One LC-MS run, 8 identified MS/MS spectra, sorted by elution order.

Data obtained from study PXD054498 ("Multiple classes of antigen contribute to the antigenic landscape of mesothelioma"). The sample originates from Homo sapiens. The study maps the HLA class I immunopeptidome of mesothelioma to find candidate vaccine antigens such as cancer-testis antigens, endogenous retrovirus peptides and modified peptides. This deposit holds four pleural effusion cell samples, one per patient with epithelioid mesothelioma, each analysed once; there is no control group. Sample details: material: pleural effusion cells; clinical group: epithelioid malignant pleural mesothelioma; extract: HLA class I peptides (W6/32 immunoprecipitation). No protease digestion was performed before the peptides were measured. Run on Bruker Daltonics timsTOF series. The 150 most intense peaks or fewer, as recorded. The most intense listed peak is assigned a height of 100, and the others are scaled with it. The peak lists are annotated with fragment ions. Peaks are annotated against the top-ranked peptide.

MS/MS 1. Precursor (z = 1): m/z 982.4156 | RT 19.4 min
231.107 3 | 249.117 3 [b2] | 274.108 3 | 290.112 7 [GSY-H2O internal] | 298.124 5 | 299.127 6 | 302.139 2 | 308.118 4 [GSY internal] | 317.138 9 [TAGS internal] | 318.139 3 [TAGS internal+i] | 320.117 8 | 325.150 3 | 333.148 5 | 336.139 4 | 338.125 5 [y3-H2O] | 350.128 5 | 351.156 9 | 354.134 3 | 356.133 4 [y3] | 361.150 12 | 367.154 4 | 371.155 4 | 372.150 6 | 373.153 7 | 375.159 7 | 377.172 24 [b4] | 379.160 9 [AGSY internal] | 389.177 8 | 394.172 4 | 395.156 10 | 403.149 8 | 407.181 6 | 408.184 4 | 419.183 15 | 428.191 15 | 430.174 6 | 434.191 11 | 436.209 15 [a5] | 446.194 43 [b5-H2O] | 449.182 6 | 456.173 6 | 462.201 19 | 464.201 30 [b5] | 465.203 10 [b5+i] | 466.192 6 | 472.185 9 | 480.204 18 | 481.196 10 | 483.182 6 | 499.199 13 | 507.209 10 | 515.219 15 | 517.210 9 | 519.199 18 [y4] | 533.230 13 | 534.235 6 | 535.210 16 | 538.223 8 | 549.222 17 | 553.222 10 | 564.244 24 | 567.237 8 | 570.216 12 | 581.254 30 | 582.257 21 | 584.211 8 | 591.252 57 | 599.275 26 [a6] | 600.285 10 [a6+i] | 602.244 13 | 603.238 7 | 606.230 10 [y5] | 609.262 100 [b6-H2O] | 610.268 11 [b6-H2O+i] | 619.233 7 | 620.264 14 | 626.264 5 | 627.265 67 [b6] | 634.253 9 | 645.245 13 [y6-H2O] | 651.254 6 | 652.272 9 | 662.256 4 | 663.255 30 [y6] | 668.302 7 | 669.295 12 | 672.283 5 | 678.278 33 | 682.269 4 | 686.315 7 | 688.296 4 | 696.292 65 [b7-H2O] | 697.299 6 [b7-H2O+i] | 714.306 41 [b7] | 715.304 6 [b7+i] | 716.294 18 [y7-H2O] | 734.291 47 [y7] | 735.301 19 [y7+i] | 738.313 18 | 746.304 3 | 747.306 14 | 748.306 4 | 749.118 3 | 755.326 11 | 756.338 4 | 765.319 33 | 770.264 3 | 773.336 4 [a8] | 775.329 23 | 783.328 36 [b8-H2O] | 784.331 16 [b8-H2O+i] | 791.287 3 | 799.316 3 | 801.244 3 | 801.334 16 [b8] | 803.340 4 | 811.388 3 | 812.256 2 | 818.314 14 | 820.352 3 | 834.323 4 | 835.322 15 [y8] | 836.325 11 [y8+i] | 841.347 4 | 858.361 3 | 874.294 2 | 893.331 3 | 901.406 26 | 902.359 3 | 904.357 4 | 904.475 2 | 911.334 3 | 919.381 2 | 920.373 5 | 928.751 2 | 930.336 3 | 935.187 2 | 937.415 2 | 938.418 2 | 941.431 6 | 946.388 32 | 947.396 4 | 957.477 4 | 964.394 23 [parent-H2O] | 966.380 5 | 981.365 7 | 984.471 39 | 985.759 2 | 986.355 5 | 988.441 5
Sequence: FTAGSYSSY
ID confidence: very high
Modified residues: none
Chemical formula: C45H59N9O16
Matched intensity: 43%
Protein: Polyphosphoinositide phosphatase (FIG4, Q92562)
Neutral mass: 981.408 Da

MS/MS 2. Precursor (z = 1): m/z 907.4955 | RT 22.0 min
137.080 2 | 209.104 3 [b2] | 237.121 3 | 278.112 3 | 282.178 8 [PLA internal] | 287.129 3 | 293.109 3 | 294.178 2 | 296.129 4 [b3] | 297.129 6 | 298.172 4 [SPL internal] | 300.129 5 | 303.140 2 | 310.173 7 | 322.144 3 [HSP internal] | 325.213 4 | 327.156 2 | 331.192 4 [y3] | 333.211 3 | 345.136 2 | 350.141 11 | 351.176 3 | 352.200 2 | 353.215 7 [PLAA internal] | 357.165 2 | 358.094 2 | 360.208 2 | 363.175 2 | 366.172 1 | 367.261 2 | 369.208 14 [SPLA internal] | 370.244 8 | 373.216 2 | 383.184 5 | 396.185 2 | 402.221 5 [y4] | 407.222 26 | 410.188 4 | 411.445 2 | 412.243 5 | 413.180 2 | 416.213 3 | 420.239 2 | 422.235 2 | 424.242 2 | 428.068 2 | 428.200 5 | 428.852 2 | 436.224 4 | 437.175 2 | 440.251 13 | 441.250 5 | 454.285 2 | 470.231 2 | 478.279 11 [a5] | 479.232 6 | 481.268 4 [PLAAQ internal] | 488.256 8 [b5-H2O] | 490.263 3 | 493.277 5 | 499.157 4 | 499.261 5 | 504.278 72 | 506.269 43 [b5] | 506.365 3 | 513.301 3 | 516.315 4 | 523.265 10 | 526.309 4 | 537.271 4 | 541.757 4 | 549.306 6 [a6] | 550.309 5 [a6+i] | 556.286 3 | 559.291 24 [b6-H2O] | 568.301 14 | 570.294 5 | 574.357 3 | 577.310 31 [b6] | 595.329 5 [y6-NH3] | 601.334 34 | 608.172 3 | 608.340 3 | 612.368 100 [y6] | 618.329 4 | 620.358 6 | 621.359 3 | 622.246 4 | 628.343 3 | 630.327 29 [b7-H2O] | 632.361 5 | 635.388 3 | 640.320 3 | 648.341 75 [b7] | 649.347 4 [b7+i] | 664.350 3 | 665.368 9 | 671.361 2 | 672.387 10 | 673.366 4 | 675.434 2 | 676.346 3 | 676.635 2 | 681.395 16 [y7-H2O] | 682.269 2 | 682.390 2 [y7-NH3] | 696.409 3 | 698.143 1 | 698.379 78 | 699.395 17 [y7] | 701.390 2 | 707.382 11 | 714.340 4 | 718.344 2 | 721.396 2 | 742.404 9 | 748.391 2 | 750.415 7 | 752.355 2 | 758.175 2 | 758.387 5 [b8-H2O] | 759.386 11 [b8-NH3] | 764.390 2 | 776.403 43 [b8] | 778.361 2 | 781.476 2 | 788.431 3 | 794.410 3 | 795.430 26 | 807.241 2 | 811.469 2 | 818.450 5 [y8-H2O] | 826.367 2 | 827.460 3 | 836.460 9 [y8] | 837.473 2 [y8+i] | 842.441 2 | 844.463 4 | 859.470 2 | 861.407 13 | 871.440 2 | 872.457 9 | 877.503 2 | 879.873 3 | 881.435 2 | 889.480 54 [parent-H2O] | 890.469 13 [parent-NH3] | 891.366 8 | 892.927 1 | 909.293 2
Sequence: AHSPLAAQL
ID confidence: very high
Modified residues: none
Chemical formula: C40H66N12O12
Matched intensity: 47%
Protein: Helicase MOV-10 (MOV10, Q9HCE1)
Neutral mass: 906.488 Da

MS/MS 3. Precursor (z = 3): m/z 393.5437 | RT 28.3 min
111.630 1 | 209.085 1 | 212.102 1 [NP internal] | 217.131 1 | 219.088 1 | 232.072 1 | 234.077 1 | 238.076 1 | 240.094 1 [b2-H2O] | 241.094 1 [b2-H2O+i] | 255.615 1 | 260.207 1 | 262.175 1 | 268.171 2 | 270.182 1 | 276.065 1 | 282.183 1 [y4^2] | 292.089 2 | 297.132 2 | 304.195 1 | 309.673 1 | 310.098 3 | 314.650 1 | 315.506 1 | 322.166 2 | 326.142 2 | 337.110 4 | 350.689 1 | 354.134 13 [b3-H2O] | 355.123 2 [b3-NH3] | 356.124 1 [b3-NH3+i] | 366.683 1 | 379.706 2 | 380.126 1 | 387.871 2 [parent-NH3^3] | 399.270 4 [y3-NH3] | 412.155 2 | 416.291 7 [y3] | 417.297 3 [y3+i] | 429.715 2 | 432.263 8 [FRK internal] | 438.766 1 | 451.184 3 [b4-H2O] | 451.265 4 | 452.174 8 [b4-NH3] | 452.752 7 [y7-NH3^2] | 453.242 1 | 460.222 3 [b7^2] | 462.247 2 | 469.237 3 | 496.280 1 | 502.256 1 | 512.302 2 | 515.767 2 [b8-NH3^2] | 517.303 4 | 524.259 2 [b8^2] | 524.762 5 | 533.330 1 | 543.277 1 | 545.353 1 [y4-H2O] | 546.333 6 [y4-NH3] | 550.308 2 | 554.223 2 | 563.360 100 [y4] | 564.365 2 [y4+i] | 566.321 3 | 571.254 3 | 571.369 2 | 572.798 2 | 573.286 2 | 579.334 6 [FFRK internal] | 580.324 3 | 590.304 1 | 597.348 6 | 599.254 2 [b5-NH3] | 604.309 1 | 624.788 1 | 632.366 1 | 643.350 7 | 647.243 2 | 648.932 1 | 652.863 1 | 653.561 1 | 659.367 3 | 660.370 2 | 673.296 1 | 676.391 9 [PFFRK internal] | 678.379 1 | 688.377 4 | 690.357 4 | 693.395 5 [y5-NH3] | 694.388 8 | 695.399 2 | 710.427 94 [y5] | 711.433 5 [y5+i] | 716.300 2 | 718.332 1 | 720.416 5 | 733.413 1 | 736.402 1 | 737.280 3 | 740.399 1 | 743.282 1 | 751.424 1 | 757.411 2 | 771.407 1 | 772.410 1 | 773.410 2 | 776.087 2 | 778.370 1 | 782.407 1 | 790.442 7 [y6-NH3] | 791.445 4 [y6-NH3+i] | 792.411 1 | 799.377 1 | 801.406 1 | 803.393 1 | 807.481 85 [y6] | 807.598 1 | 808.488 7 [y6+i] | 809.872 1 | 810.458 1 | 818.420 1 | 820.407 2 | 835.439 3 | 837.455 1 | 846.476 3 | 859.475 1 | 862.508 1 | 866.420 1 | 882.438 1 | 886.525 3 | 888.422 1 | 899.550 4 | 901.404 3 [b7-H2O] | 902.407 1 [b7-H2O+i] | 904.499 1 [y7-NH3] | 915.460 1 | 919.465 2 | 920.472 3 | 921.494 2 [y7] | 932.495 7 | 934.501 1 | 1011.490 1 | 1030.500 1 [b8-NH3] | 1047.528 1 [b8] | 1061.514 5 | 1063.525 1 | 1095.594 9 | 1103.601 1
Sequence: QENPFFRKL
ID confidence: very high
Modified residues: none
Chemical formula: C55H83N15O14
Matched intensity: 66%
Protein: RNA cytosine C(5)-methyltransferase NSUN2 (NSUN2, Q08J23)
Neutral mass: 1177.609 Da

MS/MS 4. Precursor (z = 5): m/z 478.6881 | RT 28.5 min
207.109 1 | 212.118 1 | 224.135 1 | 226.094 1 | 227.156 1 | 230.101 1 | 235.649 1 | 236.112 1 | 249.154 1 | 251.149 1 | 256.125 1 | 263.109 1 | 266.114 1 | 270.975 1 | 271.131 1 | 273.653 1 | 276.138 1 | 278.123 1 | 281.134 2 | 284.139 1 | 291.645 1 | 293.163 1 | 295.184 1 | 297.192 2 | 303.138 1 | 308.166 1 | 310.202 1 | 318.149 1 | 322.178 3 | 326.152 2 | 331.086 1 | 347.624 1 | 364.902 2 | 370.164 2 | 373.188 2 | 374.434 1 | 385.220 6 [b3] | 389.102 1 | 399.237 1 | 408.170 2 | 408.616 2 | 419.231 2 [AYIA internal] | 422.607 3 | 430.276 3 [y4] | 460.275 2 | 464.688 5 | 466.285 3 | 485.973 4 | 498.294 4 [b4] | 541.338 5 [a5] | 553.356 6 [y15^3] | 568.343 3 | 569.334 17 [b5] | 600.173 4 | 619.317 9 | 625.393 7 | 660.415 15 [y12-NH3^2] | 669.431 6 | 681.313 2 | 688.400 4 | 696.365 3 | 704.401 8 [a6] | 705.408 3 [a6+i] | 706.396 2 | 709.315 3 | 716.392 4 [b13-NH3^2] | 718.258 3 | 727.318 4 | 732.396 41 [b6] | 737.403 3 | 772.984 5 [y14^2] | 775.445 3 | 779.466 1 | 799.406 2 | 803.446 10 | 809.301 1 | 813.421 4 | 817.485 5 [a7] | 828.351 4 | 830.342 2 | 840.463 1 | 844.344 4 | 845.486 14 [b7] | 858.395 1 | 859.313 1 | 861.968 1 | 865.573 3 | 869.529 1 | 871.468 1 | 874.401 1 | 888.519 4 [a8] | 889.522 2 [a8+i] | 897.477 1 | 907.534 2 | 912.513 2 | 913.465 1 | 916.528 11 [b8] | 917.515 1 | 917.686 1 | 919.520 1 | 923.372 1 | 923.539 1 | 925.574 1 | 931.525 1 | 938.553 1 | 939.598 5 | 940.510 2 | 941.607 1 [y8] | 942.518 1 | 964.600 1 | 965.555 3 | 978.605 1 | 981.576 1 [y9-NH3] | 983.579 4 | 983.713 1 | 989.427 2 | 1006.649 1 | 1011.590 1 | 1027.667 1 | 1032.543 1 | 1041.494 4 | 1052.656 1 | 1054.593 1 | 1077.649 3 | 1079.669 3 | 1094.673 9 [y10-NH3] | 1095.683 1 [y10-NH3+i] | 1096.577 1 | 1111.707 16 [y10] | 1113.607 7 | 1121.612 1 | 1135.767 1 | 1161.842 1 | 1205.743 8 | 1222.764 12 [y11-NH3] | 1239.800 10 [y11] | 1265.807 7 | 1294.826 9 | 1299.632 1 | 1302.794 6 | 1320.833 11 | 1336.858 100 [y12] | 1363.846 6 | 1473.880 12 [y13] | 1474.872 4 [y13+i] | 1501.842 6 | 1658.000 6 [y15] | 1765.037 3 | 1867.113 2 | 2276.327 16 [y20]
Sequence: LDRLAYIAHPKLGKRARARIA
ID confidence: very high
Modified residues: none
Chemical formula: C107H185N37O25
Matched intensity: 56%
Protein: Large ribosomal subunit protein eL29 (RPL29, P47914)
Neutral mass: 2388.404 Da

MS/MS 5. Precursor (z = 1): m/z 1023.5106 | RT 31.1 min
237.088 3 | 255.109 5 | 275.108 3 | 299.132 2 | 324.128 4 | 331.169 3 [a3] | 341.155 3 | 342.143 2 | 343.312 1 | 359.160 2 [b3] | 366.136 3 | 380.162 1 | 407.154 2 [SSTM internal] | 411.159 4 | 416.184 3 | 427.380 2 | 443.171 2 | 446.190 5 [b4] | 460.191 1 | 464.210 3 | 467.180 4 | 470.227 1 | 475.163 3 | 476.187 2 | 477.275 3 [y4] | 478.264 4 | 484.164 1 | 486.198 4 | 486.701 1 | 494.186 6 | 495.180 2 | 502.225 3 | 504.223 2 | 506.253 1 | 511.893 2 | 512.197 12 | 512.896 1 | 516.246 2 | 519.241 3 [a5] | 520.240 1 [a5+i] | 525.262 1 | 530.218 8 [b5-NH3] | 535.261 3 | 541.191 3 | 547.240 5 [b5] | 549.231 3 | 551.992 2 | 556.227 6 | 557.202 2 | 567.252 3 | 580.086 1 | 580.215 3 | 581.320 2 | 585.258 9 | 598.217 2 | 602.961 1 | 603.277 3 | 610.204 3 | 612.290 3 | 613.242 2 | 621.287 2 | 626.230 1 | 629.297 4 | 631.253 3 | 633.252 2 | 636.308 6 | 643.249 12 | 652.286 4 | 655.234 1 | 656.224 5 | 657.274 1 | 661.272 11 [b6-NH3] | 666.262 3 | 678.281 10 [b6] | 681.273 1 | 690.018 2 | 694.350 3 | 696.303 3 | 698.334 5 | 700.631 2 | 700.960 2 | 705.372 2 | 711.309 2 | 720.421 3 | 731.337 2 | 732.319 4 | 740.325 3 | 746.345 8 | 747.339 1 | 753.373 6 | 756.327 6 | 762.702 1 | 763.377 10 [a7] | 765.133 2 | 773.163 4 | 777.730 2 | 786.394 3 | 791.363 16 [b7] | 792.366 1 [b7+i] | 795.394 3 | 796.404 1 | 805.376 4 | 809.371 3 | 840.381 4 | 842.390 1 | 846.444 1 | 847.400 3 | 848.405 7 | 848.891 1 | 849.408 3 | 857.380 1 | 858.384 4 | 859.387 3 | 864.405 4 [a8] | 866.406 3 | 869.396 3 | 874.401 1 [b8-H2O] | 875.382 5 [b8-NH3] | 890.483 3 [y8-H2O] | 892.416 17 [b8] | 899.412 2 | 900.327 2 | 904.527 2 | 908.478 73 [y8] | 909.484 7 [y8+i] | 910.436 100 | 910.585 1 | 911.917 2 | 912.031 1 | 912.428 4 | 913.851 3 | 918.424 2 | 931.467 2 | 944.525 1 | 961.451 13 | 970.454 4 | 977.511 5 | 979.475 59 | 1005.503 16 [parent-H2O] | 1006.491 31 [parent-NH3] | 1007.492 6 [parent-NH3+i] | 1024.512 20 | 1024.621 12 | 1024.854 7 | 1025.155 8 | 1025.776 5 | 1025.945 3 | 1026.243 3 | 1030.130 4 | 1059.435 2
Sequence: DRSSTMLTL
ID confidence: very high
Modified residues: none
Chemical formula: C41H74N12O16S
Matched intensity: 30%
Protein: Inactive histone-lysine N-methyltransferase 2E (KMT2E, Q8IZD2)
Neutral mass: 1022.503 Da

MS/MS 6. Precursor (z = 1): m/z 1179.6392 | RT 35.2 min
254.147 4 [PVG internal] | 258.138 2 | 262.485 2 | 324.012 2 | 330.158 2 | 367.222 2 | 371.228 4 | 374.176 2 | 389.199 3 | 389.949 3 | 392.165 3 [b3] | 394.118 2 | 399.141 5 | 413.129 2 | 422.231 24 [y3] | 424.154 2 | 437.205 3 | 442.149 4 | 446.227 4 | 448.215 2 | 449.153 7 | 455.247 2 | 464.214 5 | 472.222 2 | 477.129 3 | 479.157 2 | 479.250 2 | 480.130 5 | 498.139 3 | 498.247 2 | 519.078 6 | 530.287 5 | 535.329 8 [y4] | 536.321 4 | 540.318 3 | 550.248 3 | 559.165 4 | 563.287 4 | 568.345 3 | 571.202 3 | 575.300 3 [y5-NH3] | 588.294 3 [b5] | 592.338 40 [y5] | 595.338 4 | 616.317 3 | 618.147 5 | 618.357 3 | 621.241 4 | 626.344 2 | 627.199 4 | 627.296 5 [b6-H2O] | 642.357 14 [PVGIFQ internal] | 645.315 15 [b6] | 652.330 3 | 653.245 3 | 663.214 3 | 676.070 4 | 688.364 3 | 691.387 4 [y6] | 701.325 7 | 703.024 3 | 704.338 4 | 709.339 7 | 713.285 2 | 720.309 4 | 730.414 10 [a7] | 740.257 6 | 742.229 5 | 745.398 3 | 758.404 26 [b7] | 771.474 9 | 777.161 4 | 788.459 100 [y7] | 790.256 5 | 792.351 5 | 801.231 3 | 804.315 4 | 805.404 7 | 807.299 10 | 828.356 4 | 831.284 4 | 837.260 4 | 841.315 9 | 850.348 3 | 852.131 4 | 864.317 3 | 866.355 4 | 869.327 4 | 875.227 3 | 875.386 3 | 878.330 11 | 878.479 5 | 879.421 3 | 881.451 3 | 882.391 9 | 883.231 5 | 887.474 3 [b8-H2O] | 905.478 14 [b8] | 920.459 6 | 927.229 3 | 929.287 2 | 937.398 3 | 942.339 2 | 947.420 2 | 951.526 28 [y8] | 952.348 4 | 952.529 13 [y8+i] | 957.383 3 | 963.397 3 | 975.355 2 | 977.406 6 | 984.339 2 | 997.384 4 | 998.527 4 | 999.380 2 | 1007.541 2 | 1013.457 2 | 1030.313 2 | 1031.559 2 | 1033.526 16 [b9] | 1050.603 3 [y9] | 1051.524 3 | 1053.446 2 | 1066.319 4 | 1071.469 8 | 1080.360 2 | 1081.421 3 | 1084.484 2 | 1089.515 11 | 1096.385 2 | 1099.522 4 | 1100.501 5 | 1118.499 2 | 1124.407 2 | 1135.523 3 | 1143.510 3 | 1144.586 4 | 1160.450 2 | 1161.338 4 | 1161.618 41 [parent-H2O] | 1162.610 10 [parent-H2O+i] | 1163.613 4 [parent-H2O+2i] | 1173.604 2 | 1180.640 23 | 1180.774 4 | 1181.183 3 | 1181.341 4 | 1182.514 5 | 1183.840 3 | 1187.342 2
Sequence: EVYPVGIFQK
ID confidence: very high
Modified residues: none
Chemical formula: C57H86N12O15
Matched intensity: 44%
Protein: Mitotic spindle assembly checkpoint protein MAD2B (MAD2L2, Q9UI95)
Neutral mass: 1178.632 Da

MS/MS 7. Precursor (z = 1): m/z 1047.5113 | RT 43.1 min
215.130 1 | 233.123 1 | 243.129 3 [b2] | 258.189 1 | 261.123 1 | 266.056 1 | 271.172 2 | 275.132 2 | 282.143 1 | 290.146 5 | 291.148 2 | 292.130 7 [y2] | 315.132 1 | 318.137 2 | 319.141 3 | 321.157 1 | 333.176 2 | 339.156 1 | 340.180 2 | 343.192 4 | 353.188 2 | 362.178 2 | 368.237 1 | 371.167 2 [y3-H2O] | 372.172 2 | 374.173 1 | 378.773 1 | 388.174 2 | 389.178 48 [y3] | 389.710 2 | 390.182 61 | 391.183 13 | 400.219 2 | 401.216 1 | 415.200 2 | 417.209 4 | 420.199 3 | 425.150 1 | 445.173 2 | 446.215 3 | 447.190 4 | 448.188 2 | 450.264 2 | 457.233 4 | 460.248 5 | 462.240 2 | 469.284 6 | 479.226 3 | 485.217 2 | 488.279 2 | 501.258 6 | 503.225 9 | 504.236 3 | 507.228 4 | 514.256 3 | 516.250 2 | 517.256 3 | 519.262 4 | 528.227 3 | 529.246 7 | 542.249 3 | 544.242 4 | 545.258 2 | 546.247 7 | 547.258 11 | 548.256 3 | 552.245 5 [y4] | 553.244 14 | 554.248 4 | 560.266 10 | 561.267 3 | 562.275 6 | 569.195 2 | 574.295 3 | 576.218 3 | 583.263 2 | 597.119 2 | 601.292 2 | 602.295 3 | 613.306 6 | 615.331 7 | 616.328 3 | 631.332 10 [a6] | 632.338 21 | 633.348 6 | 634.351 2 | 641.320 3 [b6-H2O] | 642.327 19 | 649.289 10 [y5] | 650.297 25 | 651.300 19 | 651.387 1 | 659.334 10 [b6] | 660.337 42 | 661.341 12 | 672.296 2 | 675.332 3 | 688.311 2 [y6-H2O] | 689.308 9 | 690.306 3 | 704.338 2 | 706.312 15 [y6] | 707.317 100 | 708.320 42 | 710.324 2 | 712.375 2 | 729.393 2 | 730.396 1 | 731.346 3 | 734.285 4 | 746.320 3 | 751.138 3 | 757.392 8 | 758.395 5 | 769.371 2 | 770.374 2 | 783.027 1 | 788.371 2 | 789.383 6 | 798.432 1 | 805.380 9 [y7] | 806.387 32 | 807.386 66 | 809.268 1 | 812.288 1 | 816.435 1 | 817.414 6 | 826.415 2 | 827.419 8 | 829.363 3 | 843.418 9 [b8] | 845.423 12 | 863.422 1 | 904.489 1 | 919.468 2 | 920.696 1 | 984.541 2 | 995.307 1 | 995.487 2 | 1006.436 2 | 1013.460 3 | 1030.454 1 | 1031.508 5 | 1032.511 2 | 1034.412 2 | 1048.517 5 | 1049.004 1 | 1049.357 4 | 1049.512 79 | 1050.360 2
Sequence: EIVGPYPSW
ID confidence: high
Modified residues: none
Chemical formula: C51H70N10O14
Matched intensity: 13%
Protein: Ceramide synthase 6 (CERS6, Q6ZMG9)
Neutral mass: 1046.504 Da

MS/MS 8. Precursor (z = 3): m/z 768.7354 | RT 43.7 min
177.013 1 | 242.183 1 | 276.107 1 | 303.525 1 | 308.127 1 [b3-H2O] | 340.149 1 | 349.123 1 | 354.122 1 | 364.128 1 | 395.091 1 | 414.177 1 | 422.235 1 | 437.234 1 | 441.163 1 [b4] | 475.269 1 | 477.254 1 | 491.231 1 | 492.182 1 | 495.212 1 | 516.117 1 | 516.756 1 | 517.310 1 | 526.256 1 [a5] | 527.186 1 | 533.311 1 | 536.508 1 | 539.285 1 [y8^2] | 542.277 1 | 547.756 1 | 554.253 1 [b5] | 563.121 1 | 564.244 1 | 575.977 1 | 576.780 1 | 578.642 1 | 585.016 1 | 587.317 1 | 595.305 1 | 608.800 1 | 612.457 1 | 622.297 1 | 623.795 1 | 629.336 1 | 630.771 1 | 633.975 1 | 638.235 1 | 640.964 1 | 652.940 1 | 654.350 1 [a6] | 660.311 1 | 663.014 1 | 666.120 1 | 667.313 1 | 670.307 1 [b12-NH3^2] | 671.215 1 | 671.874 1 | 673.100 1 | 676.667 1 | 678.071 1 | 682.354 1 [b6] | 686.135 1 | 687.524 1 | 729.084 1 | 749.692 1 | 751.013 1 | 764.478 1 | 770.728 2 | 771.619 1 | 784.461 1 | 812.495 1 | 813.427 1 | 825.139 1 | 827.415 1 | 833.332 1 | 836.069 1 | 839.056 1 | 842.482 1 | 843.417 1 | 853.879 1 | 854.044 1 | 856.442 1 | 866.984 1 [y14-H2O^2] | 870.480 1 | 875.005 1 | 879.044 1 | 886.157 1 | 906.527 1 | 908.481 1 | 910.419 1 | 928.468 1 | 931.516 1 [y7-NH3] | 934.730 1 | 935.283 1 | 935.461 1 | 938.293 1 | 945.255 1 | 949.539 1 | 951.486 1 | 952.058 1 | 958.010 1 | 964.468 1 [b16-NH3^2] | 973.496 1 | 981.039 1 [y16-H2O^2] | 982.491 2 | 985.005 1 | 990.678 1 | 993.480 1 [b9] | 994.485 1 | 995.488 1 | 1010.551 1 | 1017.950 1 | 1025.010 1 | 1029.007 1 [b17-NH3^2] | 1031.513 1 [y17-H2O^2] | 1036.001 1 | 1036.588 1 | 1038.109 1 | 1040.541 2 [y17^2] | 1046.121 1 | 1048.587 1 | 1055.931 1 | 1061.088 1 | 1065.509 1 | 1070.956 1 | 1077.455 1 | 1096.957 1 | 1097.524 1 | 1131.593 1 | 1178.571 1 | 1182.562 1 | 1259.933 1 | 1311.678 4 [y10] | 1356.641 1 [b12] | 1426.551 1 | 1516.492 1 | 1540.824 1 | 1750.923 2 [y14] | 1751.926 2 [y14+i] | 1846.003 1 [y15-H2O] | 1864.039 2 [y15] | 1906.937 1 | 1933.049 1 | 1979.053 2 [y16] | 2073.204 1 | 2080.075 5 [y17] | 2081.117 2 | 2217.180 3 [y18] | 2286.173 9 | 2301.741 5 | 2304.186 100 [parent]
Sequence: SHTDIKVPDFSEYRRLEVL
ID confidence: high
Modified residues: none
Chemical formula: C103H162N28O32
Matched intensity: 68%
Neutral mass: 2303.184 Da